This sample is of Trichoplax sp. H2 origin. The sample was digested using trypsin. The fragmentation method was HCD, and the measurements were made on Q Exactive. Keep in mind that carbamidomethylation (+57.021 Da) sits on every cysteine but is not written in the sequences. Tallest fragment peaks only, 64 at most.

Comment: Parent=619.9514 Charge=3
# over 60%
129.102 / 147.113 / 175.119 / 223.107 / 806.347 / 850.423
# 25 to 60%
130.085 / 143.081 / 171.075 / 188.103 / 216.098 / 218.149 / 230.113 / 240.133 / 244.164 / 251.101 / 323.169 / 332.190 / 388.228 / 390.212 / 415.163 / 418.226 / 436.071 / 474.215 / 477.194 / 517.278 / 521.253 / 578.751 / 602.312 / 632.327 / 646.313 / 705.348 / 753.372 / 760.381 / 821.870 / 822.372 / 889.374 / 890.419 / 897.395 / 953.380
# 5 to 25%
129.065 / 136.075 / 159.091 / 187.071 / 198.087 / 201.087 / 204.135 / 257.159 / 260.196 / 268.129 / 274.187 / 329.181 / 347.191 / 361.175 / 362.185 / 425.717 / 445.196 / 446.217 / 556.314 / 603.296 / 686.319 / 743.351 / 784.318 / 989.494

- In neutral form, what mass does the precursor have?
  First m/z − 1.00728, then × 3: 1856.832 Da.

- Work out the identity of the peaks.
  y1 +K 147.113, y2 +A 218.149, y3 +E 347.191, y4 +A 418.226, y6 +DV 632.327, y7 +Q 760.381, y12++ 686.319, y15++ +AEA 821.870, b2 +NT 216.098, y1-H2O 129.102, y1-NH3 130.085, y3-H2O 329.181, y7-NH3 743.351, b2-H2O 198.087, a2 188.103, y15++ isotope 822.372

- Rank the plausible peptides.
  {"NTAEAHSNCIQDVAEAK": 0.99}

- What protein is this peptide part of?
  Uncharacterized protein (TRIADDRAFT_59511, B3S5L9, Trichoplax adhaerens), residues 5706 to 5722.

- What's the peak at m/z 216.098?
  m/z 216.098: b2, the first 2 residues (NT), charge 1+.

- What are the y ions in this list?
  y1, y2, y3, y4, y6, y7, y12 and y15.